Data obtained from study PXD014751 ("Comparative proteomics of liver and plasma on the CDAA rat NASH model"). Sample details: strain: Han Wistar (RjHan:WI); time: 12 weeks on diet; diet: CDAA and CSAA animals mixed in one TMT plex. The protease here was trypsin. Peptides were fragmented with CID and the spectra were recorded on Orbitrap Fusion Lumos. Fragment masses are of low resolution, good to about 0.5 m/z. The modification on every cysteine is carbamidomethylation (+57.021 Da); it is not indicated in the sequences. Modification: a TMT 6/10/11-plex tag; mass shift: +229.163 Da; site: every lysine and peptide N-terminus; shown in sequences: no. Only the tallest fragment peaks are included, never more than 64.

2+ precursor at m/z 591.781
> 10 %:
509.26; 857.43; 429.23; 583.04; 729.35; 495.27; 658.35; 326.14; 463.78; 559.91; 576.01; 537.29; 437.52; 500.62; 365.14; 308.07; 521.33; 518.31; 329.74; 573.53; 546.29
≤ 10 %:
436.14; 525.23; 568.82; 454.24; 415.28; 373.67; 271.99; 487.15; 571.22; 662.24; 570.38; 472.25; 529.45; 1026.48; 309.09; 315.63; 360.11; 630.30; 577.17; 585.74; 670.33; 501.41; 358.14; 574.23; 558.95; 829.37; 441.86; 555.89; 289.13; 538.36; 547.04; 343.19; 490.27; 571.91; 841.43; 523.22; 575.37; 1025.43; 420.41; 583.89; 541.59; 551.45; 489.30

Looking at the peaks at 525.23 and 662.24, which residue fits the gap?
Delta = 137.01; match: histidine (H) (residue mass 137.06).

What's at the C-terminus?
Phenylalanine, i.e. F.

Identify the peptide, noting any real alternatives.
QYHAQCF - confident, 99%

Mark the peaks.
y2-H2O at 308.07, y2 at 326.14, b5^2 at 429.23, y3-H2O at 436.14, y3 at 454.24, b6^2 at 509.26, b2 at 521.33, y4 at 525.23, precursor-H2O^2 at 583.04, a3 at 630.30, b3 at 658.35, y5 at 662.24, b4 at 729.35, b5 at 857.43

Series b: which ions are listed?
b2, b3, b4, b5 and b6.

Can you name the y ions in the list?
y2, y3, y4 and y5.

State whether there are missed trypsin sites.
No.